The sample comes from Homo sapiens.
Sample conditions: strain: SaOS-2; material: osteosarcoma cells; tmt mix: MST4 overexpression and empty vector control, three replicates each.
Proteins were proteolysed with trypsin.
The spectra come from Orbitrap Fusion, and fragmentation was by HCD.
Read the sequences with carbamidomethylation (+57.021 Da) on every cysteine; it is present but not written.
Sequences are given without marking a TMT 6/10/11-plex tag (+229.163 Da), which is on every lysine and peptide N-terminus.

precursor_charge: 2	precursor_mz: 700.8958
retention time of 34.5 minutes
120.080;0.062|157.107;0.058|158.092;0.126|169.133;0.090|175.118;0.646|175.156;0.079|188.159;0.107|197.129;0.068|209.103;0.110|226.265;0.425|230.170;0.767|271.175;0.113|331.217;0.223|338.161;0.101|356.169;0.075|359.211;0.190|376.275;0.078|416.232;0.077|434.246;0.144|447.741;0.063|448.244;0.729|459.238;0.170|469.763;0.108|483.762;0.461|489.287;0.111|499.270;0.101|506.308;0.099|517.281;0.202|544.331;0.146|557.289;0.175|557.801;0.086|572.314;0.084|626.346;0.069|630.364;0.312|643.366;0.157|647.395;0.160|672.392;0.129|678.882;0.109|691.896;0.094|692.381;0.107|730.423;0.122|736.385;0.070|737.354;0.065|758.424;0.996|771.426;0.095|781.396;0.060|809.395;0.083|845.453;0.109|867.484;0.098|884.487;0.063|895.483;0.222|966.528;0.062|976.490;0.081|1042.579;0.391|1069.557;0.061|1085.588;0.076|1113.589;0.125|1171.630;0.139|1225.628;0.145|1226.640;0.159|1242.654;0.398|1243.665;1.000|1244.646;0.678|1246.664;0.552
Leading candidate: EGTLQHAFLR
How sure: 99%
Modified residues: only the fixed ones | Formula: C60[13C]4H102N17[15N]O17 | Monoisotopic mass: 1399.7775 Da | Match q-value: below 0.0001 | Protein: BOS complex subunit NCLN (NCLN, Q969V3) | Location: 330-339 | Species: Homo sapiens | Observed mass: 1399.777 Da
Matched peaks: 120.08 (imm F); 157.11 (y1-H2O); 158.09 (y1-NH3); 175.12 (y1); 209.10 (internal-HA); 230.17 (tag ion); 271.18 (y2-NH3); 331.22 (a1); 356.17 (internal-HAF); 359.21 (b1); 416.23 (b2); 434.25 (y7-NH3++); 448.24 (b6++); 483.76 (b7++); 489.29 (a3); 499.27 (b3-H2O); 506.31 (y4); 517.28 (b3); 626.35 (y5-NH3); 630.36 (b4); 643.37 (y5); 691.90 (prec-H2O++); 692.38 (prec-NH3++); 730.42 (a5); 758.42 (b5); 771.43 (y6); 867.48 (y7-NH3); 895.48 (b6); 966.53 (b7); 1042.58 (y9); 1085.59 (a8); 1113.59 (b8)